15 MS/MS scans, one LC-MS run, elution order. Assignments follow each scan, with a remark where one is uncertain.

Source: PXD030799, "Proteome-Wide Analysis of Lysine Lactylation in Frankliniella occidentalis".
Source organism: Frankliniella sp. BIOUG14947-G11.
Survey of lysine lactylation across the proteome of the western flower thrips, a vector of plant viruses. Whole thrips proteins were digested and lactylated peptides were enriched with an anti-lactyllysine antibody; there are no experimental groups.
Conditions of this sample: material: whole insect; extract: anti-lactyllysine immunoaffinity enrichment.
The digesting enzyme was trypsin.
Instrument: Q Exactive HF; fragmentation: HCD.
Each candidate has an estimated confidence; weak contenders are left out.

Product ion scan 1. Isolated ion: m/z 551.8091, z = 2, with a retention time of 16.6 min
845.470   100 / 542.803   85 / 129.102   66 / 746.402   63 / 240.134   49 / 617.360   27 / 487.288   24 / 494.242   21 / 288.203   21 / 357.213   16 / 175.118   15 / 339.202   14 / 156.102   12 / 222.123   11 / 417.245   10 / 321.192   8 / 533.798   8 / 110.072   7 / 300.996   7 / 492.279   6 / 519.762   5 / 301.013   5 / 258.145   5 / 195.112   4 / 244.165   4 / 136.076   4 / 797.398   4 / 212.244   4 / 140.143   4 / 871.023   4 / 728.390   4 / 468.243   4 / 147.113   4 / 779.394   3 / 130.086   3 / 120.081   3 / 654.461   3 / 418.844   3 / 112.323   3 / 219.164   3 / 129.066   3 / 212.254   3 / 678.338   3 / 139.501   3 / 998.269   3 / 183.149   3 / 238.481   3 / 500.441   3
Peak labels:
y1	175.118
b2-H2O	240.134
b2	258.145
y2	288.203
b3-H2O	339.202
b3	357.213
y3	417.245
b4-H2O	468.243
y7++	487.288
p-H2O++	542.803
y4	617.360
y5-H2O	728.390
y5	746.402
b6-H2O	797.398
y6	845.470
Putative peptide: EKVEK[Lactyl]ELR
Probability correct: 90%
Runners-up: none in contention
PTMs: lactylation on K5
Precursor error: +0.6 ppm

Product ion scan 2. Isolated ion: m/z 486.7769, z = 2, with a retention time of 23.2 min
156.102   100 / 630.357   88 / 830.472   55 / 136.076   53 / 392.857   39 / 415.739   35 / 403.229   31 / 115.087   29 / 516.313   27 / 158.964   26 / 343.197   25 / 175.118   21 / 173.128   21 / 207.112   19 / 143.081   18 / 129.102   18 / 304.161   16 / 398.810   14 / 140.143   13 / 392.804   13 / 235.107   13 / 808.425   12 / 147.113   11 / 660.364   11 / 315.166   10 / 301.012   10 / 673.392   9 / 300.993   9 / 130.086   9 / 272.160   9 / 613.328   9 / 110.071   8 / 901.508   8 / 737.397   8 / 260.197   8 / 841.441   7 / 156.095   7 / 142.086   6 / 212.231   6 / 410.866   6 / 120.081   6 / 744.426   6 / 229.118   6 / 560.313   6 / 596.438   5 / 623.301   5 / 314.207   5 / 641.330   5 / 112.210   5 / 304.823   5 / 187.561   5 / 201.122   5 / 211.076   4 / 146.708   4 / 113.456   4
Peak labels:
a2	115.087
b2	143.081
y1	175.118
y2	304.161
b3	343.197
y3	403.229
y6++	415.739
y4	516.313
y5-NH3	613.328
y5	630.357
y6	830.472
y7	901.508
Putative peptide: AAK[Lactyl]NLVER
Probability correct: 90%
Runners-up: none in contention
PTMs: lactylation on K3
Precursor error: -0.8 ppm

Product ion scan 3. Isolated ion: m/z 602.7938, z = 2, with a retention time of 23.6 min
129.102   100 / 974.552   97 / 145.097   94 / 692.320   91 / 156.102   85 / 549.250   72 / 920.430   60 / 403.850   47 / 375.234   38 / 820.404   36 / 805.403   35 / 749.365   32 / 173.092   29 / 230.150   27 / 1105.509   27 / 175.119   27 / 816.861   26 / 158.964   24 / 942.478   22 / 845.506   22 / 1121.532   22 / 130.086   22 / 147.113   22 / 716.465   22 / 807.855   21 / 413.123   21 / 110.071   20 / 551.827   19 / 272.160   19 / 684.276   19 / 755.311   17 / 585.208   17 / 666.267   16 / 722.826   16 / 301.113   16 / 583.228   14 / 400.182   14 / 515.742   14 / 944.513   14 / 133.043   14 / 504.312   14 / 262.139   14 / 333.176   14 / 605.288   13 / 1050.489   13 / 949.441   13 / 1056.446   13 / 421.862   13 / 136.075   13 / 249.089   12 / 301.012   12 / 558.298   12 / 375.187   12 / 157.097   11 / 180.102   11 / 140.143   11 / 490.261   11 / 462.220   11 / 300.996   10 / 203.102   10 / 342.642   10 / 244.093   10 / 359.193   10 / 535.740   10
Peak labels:
a2	129.102
b2	157.097
y1	175.119
int GQD	301.113
y2	375.234
b4	400.182
y3	490.261
b9++	515.742
y4	605.288
y5	692.320
y6	805.403
y7	920.430
y9	1105.509
Putative peptide: VGQDLSDDK[Lactyl]R
Probability correct: 90%
Runners-up: none in contention
PTMs: lactylation on K9
Precursor error: -0.1 ppm

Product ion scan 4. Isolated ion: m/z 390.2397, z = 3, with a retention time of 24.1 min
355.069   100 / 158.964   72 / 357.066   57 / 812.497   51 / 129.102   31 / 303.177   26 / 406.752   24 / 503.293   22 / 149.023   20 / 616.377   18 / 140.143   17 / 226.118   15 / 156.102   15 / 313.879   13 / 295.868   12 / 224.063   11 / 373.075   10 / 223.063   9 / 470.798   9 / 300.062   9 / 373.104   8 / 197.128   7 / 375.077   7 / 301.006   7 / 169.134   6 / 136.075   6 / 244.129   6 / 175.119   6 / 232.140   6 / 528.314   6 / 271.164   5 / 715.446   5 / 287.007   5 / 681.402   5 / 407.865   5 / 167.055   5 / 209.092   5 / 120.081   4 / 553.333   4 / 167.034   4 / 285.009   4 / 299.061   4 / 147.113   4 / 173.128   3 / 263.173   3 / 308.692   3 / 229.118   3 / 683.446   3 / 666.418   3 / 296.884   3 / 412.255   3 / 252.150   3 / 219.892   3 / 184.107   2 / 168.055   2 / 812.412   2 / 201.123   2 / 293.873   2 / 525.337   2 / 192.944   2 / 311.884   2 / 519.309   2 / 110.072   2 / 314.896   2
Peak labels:
y1	175.119
a2	201.123
b2	229.118
y2	232.140
y4++	252.150
y3	303.177
y5++	308.692
y7++	406.752
y8++	470.798
y4	503.293
y9-H2O++	519.309
a5	525.337
y9++	528.314
b5	553.333
y5	616.377
b6	666.418
y6	715.446
y7	812.497
Putative peptide: IDKPVLK[Lactyl]AGR
Probability correct: 90%
Runners-up: none in contention
PTMs: lactylation on K7
Precursor error: -0.2 ppm

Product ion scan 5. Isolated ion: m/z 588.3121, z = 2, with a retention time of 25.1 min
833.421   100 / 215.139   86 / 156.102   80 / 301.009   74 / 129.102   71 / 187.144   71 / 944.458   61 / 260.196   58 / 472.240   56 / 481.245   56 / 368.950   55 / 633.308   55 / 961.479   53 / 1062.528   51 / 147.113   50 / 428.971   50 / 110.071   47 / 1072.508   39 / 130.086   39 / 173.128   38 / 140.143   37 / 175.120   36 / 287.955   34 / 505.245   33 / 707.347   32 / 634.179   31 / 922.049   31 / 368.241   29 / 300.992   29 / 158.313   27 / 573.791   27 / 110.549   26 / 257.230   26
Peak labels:
y1-H2O	129.102
y1-NH3	130.086
y1	147.113
a2	187.144
b2	215.139
y2	260.196
y7-H2O++	472.240
y7++	481.245
y5	633.308
y6	833.421
y7-NH3	944.458
y7	961.479
y8	1062.528
Putative peptide: LTQK[Lactyl]EDELK
Probability correct: 90%
Runners-up: none in contention
PTMs: lactylation on K4
Precursor error: +1.3 ppm

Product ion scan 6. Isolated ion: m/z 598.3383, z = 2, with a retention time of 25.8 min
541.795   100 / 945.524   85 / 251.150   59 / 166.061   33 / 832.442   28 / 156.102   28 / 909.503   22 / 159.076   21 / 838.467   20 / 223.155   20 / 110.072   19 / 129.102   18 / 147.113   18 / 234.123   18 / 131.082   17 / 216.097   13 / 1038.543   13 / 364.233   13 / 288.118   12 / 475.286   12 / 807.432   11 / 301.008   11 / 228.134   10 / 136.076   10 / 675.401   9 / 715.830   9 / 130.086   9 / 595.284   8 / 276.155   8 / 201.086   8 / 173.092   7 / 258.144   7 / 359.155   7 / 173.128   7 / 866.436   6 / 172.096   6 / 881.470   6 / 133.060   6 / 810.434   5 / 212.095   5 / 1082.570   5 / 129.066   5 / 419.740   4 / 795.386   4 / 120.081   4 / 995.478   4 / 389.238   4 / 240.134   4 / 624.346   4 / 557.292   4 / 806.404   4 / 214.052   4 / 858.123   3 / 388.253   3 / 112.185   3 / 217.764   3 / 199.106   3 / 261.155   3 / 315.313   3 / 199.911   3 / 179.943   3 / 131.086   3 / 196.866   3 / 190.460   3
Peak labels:
immonium H	110.072
y1-H2O	129.102
y1-NH3	130.086
y1	147.113
a2	223.155
int LN	228.134
b2	251.150
y2-H2O	258.144
y2	276.155
b3	364.233
y3	389.238
y8++	541.795
int LNEK[Lactyl]	557.292
b6	807.432
y6	832.442
y7	945.524
Putative peptide: IHLNEK[Lactyl]IEK
Probability correct: 90%
Runners-up: none in contention
PTMs: lactylation on K6
Precursor error: +1.0 ppm

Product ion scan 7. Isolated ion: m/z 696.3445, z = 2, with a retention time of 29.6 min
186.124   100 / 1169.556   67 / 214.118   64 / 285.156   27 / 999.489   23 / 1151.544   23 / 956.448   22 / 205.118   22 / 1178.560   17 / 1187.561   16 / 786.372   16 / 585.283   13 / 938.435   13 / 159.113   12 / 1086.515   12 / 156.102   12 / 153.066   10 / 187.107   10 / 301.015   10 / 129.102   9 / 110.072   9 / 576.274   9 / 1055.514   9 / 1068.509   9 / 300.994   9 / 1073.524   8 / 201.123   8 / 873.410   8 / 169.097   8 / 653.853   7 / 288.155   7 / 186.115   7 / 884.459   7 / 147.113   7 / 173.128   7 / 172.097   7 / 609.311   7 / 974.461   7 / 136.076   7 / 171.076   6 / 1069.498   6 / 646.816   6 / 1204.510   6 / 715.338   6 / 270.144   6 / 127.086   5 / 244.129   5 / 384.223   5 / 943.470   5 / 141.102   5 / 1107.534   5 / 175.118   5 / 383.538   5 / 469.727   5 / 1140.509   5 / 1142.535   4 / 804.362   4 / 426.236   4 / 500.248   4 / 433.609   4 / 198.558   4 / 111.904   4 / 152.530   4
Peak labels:
immonium H	110.072
immonium Y	136.076
int TV-CO	173.128
a2	186.124
y2-H2O	187.107
int TV	201.123
y2	205.118
b2	214.118
b3	285.156
y3-H2O	288.155
b4	384.223
b8++	500.248
b10-H2O++	585.283
b7	884.459
b8	999.489
b9-H2O	1068.509
b9-NH3	1069.498
b9	1086.515
y9	1107.534
b10-H2O	1169.556
y10	1178.560
b10	1187.561
Putative peptide: NVAVYHK[Lactyl]DSTVS
Probability correct: 90%
Runners-up: none in contention
PTMs: lactylation on K7
Precursor error: +1.1 ppm

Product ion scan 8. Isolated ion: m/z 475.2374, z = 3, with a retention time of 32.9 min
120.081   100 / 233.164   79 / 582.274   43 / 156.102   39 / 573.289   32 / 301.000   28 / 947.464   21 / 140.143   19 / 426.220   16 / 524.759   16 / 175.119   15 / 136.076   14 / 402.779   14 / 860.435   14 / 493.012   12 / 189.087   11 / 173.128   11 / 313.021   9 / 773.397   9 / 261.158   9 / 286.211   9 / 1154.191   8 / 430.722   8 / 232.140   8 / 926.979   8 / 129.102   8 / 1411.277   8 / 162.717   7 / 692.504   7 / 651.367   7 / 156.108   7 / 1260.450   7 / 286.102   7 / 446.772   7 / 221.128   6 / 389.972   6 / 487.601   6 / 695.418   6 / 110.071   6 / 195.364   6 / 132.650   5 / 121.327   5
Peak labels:
immonium H	110.071
immonium F	120.081
y1	175.119
int TS	189.087
y2	232.140
a2	233.164
b2	261.158
y4	426.220
y7++	430.722
y9++	524.759
y5	573.289
y10++	582.274
y6	773.397
y7	860.435
y8	947.464
Putative peptide: FIDTSSK[Lactyl]FGHGR
Probability correct: 90%
Runners-up: none in contention
PTMs: lactylation on K7
Precursor error: +0.8 ppm

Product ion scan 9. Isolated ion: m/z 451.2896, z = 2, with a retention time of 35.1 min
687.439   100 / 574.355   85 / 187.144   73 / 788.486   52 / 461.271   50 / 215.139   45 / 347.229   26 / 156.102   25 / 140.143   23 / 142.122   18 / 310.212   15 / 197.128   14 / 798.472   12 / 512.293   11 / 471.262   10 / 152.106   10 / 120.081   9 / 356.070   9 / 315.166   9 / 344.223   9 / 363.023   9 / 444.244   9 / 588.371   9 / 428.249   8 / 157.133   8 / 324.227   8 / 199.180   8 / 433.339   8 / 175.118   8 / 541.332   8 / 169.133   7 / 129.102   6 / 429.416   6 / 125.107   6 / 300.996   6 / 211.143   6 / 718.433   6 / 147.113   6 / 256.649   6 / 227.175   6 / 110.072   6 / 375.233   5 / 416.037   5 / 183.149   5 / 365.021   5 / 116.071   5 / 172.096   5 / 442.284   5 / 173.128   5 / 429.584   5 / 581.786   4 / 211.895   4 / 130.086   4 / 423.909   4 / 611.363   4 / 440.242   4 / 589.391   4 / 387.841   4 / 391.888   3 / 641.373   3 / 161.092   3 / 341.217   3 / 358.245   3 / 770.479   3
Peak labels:
y1-H2O	129.102
y1-NH3	130.086
y1	147.113
a2	187.144
b2-H2O	197.128
int IL-CO	199.180
b2	215.139
int IL	227.175
b3-H2O	310.212
int NK[Lactyl]	315.166
int ILN	341.217
y5++	344.223
y2	347.229
int LNK[Lactyl]	428.249
p-H2O++	442.284
y3-NH3	444.244
y3	461.271
int ILNK[Lactyl]	541.332
y4	574.355
y5	687.439
y6-H2O	770.479
y6	788.486
Putative peptide: LTILNK[Lactyl]K
Probability correct: 90%
Runners-up: none in contention
PTMs: lactylation on K6
Precursor error: +0.3 ppm

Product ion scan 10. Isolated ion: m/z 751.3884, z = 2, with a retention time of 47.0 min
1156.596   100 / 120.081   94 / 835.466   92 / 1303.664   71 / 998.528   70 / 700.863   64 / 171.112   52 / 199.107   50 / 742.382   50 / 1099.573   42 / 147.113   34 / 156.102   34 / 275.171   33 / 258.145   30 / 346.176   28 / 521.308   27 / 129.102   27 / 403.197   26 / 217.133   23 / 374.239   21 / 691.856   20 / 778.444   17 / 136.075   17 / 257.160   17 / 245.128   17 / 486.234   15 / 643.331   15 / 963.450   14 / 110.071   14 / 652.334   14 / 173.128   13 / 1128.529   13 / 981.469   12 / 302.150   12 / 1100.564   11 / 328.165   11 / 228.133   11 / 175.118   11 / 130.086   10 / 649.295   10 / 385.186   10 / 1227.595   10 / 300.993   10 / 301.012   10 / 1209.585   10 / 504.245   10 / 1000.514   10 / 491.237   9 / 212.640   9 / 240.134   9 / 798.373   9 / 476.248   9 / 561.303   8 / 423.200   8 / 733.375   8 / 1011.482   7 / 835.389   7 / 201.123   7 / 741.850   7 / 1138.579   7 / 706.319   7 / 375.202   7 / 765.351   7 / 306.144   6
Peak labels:
immonium F	120.081
y1-H2O	129.102
y1-NH3	130.086
immonium Y	136.075
y1	147.113
a2	171.112
b2	199.107
int PF-CO	217.133
int VQ	228.133
int PF	245.128
y2-H2O	257.160
y2-NH3	258.145
y2	275.171
int PFG	302.150
int FGT	306.144
b3-H2O	328.165
b3	346.176
y3	374.239
a4	375.202
b4-H2O	385.186
b4	403.197
a5	476.248
b5-H2O	486.234
b9++	491.237
b5	504.245
y4	521.308
y11-H2O++	643.331
b6-H2O	649.295
y11++	652.334
y12-H2O++	691.856
y12++	700.863
b7-H2O	706.319
p-H2O++	742.382
y6	778.444
y7	835.466
b9-H2O	963.450
b9	981.469
y8	998.528
y9	1099.573
b10	1128.529
y10-H2O	1138.579
y10	1156.596
b11-H2O	1209.585
b11	1227.595
y11	1303.664
Putative peptide: TPFGTYGGK[Lactyl]FVQK
Probability correct: 55%
Runners-up: none in contention

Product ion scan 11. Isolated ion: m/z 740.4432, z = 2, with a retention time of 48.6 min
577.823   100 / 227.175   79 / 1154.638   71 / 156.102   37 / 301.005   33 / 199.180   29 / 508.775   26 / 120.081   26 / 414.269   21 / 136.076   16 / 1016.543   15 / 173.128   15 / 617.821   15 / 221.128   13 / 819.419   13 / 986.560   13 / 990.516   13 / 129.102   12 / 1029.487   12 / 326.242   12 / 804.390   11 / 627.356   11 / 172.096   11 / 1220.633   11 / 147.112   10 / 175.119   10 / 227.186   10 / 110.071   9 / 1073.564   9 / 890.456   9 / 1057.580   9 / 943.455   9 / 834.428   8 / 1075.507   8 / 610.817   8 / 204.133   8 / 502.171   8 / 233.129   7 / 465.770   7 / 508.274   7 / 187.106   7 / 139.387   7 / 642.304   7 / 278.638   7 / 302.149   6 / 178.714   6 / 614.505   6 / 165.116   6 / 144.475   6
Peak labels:
y1-H2O	129.102
y1	147.112
y2-NH3	187.106
a2	199.180
y2	204.133
b2	227.175
b3	326.242
y4	414.269
y11++	577.823
y12++	627.356
int PAGSK[Lactyl]E	642.304
y10	1057.580
y11	1154.638
Putative peptide: ILVPAGSK[Lactyl]EVPIGK
Probability correct: 85%
Runners-up: none in contention
PTMs: lactylation on K8
Precursor error: +0.7 ppm

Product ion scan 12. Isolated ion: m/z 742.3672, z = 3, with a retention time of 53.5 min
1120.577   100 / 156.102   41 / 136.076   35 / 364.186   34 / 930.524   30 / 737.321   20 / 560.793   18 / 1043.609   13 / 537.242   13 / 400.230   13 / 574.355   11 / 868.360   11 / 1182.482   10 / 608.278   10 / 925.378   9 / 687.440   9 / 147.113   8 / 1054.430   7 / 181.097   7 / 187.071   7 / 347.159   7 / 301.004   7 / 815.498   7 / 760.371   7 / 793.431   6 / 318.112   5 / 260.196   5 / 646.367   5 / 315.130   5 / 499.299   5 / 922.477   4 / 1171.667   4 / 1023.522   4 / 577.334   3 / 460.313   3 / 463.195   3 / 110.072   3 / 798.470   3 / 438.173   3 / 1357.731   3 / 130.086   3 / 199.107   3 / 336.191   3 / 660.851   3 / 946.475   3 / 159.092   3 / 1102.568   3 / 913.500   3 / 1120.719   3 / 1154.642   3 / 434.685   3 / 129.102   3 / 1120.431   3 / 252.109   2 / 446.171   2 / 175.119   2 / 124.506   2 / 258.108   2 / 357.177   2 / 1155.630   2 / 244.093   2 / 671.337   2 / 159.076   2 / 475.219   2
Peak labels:
immonium H	110.072
y1-H2O	129.102
y1-NH3	130.086
y1	147.113
b2	252.109
y2	260.196
int GEQ	315.130
int EMG	318.112
int QID	357.177
b8++	434.685
b4	438.173
int MGEQ	446.171
y3	460.313
b9++	463.195
b5	537.242
y4	574.355
y9-H2O++	577.334
b6	608.278
y5	687.440
b7	737.321
y6-NH3	798.470
y6	815.498
b8	868.360
y7-NH3	913.500
b9	925.378
y7	930.524
y8	1043.609
b10	1054.430
y9-NH3	1154.642
y9	1171.667
b11	1182.482
y11	1357.731
Putative peptide: HNDAVAEMGEQIDQLNK[Lactyl]LK
Probability correct: 90%
Runners-up: none in contention
PTMs: lactylation on K17
Precursor error: +0.2 ppm

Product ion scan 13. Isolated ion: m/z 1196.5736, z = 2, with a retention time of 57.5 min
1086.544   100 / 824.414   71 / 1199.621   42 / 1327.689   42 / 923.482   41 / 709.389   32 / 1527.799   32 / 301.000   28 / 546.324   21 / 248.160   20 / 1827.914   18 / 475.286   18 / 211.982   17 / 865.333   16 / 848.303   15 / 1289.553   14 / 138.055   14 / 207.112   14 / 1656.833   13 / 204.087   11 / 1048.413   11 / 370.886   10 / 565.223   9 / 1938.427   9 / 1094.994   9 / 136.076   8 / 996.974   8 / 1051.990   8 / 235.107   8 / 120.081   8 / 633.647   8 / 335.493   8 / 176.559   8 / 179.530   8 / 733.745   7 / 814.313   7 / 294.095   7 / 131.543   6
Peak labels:
immonium F	120.081
immonium Y	136.076
a2	207.112
b2	235.107
y2	248.160
y4	475.286
y5	546.324
b5	565.223
y6	709.389
y7	824.414
b8-NH3	848.303
b8	865.333
y8	923.482
b9-NH3	1048.413
y9	1086.544
y10	1199.621
b11-NH3	1289.553
y11	1327.689
y12	1527.799
y13	1656.833
y15	1827.914
Putative peptide: SFENSGNEK[Lactyl]QIYVDYANITK
Probability correct: 90%
Runners-up: none in contention
PTMs: lactylation on K9
Precursor error: +4.0 ppm

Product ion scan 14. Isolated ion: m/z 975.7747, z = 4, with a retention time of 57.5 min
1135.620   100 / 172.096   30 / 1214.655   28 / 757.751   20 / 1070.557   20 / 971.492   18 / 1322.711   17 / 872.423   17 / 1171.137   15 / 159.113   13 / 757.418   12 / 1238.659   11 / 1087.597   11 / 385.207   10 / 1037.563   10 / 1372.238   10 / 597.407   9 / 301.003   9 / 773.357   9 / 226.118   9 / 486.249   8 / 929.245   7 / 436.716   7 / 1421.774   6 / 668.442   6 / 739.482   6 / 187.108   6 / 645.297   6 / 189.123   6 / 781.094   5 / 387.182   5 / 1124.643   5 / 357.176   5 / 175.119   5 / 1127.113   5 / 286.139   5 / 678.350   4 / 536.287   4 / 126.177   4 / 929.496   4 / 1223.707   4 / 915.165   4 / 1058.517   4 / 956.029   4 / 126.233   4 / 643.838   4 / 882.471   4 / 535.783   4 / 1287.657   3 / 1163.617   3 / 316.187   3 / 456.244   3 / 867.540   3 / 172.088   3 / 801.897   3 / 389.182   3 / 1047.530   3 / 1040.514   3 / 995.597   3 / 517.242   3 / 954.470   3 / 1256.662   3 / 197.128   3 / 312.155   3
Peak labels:
a2	159.113
y1	175.119
b2	187.108
int VP	197.128
int PQ	226.118
int VEQ	357.176
int PQY	389.182
int VVEQ	456.244
int PQYQ	517.242
y5	597.407
int PQYQQ	645.297
y6	668.442
y7	739.482
y20+++	757.418
y20+++ M+1	757.751
int PQYQQQ	773.357
y21+++	781.094
y8	867.540
y17++	956.029
y9	995.597
y18++	1037.563
b9-H2O	1040.514
b9	1058.517
y10	1124.643
y20-NH3++	1127.113
y20++	1135.620
y21++	1171.137
y22++	1214.655
y11	1223.707
b11-H2O	1238.659
b11	1256.662
Putative peptide: SVPQYQQQVVVK[hydroxyisobutyryl]SAPVYSQVHHVVEQQAAPVLLR picked at isotope +2
Probability correct: 35%
Runners-up: none in contention

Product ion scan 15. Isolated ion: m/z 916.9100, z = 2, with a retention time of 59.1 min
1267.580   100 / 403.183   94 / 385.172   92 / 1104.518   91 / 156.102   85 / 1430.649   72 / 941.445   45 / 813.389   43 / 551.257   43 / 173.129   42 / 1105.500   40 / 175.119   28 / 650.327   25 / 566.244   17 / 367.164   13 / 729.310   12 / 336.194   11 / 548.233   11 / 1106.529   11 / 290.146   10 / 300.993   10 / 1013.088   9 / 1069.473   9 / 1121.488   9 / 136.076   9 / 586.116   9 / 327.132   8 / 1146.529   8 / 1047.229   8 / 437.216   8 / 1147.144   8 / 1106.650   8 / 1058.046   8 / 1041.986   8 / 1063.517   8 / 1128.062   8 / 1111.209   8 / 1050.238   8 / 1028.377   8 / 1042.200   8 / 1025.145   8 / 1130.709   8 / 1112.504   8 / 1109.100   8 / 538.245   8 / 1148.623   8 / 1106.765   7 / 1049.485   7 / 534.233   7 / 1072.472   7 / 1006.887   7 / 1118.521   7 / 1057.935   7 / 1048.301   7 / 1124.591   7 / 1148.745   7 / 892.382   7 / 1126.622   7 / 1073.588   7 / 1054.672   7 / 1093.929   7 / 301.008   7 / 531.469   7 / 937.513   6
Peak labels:
immonium Y	136.076
y1	175.119
y2	290.146
int YY	327.132
b3-H2O	385.172
b3	403.183
y3	437.216
y4-NH3	534.233
b4-H2O	548.233
y4	551.257
b4	566.244
y5	650.327
b5	729.310
y6	813.389
b6	892.382
y7	941.445
y8	1104.518
y9	1267.580
y10	1430.649
Putative peptide: DSK[Lactyl]YYYQYVNFDR
Probability correct: 90%
Runners-up: none in contention
PTMs: lactylation on K3
Precursor error: +0.1 ppm